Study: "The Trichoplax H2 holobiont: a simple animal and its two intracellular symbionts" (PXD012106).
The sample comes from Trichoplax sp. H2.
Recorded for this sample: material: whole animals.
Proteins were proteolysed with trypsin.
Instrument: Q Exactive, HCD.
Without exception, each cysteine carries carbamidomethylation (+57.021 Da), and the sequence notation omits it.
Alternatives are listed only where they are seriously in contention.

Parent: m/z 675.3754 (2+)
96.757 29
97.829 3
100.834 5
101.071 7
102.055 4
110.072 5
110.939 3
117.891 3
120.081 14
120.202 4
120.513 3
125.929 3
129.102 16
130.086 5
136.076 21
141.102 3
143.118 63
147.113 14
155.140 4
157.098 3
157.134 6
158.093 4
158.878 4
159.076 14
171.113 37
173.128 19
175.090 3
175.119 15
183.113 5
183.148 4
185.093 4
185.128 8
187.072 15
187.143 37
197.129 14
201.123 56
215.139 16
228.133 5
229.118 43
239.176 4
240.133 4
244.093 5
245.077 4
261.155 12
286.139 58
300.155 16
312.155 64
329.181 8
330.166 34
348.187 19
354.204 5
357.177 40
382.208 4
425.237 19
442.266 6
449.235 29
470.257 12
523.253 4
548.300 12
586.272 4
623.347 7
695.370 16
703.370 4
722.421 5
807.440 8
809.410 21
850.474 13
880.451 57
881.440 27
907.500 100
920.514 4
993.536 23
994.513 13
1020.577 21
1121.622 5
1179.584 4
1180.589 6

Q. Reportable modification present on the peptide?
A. None.

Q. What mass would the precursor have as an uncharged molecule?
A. Taking the proton mass 1.00728 off the m/z and then multiplying by 2 gives 1348.736 Da.

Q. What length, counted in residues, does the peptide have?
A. The peptide is 13 residues long.

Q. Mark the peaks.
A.
* 175.119 = y1
* 623.347 = y5
* 722.421 = y6
* 850.474 = y8
* 907.500 = y9
* 1020.577 = y10
* 1121.622 = y11
* 229.118 = b2
* 330.166 = b3
* 158.093 = y1-NH3
* 312.155 = b3-H2O
* 425.237 = b4-H2O
* 201.123 = a2
* 228.133 = internal IGG
* 329.181 = internal TIGG
* 136.076 = imm(Y)

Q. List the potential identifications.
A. DLTIGGAVTALYR (99%)
Probably co-isolated: GLDALANFVTSGGK [z=2] - y1 147.113, b2 171.113, y3 261.155, b3 286.139, y4 348.187, b4 357.177, y5 449.235, b5 470.257, y6 548.300, y7 695.370, y8 809.410, y9 880.451, y10 993.536